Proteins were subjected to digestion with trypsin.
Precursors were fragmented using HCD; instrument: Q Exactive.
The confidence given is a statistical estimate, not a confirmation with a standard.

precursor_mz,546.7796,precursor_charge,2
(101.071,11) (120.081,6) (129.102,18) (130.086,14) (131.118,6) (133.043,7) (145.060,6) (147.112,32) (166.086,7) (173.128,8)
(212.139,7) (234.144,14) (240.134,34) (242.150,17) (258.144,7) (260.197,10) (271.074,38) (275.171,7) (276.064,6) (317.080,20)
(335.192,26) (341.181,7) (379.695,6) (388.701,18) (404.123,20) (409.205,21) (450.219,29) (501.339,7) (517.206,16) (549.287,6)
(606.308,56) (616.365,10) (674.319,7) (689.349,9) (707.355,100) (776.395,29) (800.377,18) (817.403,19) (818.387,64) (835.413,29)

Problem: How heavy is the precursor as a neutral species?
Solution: 1091.545 Da = 2 × (m/z − 1.00728).

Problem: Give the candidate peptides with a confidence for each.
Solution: {"GSIQTGVDTSK": "confident"}

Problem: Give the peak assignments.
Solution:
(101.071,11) [Q immonium] (120.081,6) [none] (129.102,18) [y(1)-H2O] (130.086,14) [y(1)-NH3] (131.118,6) [none] (133.043,7) [none] (145.060,6) [b(2)] (147.112,32) [y(1)] (166.086,7) [none] (173.128,8) [none]
(212.139,7) [none] (234.144,14) [y(2)] (240.134,34) [b(3)-H2O] (242.150,17) [int. IQ] (258.144,7) [b(3)] (260.197,10) [none] (271.074,38) [none] (275.171,7) [none] (276.064,6) [none] (317.080,20) [none]
(335.192,26) [y(3)] (341.181,7) [none] (379.695,6) [none] (388.701,18) [none] (404.123,20) [none] (409.205,21) [y(8)-H2O 2+] (450.219,29) [y(4)] (501.339,7) [none] (517.206,16) [none] (549.287,6) [y(5)]
(606.308,56) [y(6)] (616.365,10) [none] (674.319,7) [none] (689.349,9) [y(7)-H2O] (707.355,100) [y(7)] (776.395,29) [none] (800.377,18) [none] (817.403,19) [y(8)-H2O] (818.387,64) [y(8)-NH3] (835.413,29) [y(8)]

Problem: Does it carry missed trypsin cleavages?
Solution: None present.